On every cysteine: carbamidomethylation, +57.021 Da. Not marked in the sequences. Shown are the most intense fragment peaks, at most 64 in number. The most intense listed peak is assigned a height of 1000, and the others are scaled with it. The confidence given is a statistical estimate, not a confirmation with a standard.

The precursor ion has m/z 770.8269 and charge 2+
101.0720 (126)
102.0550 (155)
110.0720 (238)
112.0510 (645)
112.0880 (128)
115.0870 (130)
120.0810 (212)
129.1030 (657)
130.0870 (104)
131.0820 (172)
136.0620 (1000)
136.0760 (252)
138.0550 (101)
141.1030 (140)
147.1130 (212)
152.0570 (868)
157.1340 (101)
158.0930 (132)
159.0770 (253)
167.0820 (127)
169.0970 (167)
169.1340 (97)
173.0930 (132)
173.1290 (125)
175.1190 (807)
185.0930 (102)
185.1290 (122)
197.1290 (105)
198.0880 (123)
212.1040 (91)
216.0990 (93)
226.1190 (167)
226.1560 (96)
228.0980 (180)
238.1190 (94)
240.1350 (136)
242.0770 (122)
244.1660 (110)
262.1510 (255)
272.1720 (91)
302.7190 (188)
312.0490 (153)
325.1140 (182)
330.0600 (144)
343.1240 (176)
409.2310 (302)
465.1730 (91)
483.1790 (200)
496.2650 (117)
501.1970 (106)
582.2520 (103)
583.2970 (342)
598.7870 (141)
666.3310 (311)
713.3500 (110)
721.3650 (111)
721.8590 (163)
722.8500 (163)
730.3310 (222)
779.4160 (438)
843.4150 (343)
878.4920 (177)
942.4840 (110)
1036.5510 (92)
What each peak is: 175.12 y1+ +R, 409.23 y3+ +PH, 496.27 y4+ +S, 583.30 y5+ +S, 730.33 y6+ +M[Oxidation], 843.42 y7+ +L, 942.48 y8+ +V, 159.08 b2+ +SA, 158.09 y1-NH3+, 666.33 y6-CH4SO+, 779.42 y7-CH4SO+, 1036.55 y10-CH4SO+, 228.10 b3-H3PO4+, 343.12 b4-H3PO4+, 501.20 b6-H3PO4+, 713.35 b8-H3PO4+, 131.08 a2+, 110.07 imm H, 112.09 imm R-NH3
Plausible peptides:
- SAS[Phospho]DGTVLM[Oxidation]SSPHR | 0.80
- SASDGT[Phospho]VLM[Oxidation]SSPHR | 0.10
- S[Phospho]ASDGTVLM[Oxidation]SSPHR | 0.05
The peaks do not settle the modification site.
Protein match: DUF4484 domain-containing protein (NCU00167, Q7RXP1) | Position in protein: 194-207 | Neutral mass: 1539.639 Da

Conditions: The sample originates from Neurospora crassa. Protease used: trypsin. The mass spectrometer used for acquisition was Q Exactive.